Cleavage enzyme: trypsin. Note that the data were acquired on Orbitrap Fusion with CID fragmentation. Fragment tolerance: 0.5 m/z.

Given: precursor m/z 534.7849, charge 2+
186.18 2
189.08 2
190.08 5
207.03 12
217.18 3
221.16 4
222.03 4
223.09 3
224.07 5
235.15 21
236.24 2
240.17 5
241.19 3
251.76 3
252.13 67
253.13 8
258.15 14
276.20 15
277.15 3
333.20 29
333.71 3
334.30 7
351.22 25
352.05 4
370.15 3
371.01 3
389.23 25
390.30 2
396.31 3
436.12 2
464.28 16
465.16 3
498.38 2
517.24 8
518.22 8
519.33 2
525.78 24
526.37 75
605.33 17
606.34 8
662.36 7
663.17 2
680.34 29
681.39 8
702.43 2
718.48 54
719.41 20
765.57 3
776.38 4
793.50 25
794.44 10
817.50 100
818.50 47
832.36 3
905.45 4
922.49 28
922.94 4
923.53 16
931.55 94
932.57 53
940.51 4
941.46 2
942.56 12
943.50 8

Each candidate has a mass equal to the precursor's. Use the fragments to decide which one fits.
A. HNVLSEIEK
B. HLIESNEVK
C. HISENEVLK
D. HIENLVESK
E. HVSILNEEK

Option A, HNVLSEIEK. Matched b and y ions: 13 for A, 3 for B, 3 for C, 3 for D and 6 for E.

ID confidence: near certain
Annotated peaks:
- 276.20: y2+
- 389.23: y3+
- 605.33: y5+
- 718.48: y6+
- 817.50: y7+
- 931.55: y8+
- 252.13: b2+
- 351.22: b3+
- 464.28: b4+
- 680.34: b6+
- 793.50: b7+
- 922.49: b8+
- 258.15: y2-H2O+
- 235.15: b2-NH3+
- 333.20: b3-H2O+
- 662.36: b6-H2O+
- 776.38: b7-NH3+
- 905.45: b8-NH3+
- 224.07: a2+
- 525.78: precursor-H2O++
- 352.05: b3+ 13C
- 390.30: y3+ 13C
- 465.16: b4+ 13C
- 606.34: y5+ 13C
- 663.17: b6-H2O+ 13C
- 681.39: b6+ 13C
- 719.41: y6+ 13C
- 794.44: b7+ 13C
- 818.50: y7+ 13C
- 932.57: y8+ 13C